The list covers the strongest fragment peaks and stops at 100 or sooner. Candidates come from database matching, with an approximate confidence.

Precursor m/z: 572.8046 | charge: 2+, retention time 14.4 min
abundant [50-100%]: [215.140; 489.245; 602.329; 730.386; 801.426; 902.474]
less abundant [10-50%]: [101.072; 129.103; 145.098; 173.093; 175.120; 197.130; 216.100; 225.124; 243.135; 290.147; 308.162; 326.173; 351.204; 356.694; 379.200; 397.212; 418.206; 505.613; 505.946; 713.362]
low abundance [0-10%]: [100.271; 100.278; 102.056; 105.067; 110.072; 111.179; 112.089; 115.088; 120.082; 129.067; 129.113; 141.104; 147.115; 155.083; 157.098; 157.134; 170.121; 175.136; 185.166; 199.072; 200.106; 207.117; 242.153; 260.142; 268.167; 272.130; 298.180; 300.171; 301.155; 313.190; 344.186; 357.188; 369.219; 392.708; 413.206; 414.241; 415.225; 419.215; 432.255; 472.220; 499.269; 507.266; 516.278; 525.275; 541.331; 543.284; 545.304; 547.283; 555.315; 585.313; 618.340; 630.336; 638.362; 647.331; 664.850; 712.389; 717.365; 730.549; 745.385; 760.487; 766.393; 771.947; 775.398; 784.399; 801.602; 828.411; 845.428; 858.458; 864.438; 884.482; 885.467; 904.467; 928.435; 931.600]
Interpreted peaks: y1 at 175.120, y2 at 290.147, y3 at 418.206, y4 at 489.245, y5 at 602.329, y6 at 730.386, y7 at 801.426, y8 at 902.474, b2 at 243.135, b3 at 344.186, b4 at 415.225, b5 at 543.284, y4-NH3 at 472.220, y6-NH3 at 713.362, y6-H2O^2 at 356.694, y6-NH3^2 at 357.188, y7-NH3 at 784.399, b2-H2O at 225.124, b3-H2O at 326.173, b4-H2O at 397.212, b5-H2O at 525.275, a1 at 102.056, a2 at 215.140, int. TA-CO at 145.098, int. TA-H2O at 155.083, int. TA at 173.093, int. AQ at 200.106, int. QL at 242.153, int. AQL at 313.190, imm Q at 101.072, imm R-NH3 at 112.089, imm R at 129.113
Proposed sequence: ELTAQLAQDR
ID confidence: almost certain
Mods: none
Intensity explained: 65%
Cleavages seen: 8 of 9
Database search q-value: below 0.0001
Source protein: DUF881 domain-containing protein (DEACI_0546, A0A8S0WE76)
Organism: Acididesulfobacillus acetoxydans
Neutral mass: 1143.595 Da
Residues whose order the peaks leave open: E1-L2

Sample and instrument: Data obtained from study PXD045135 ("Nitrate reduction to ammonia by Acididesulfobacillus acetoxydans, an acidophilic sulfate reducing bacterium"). Sample: Acididesulfobacillus acetoxydans. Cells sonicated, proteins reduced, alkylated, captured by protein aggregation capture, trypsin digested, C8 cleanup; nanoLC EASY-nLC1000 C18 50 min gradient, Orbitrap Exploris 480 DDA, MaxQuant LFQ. Recorded for this sample: strain: DSM 29876; material: cells; medium: anoxic basal medium with glycerol and yeast extract; time: mid-exponential phase; treatment: nitrate as electron acceptor (20 mM nitrate). Proteins were cut into peptides with trypsin. The peptide ions were fragmented by HCD; the mass spectrometer was Orbitrap Exploris 480.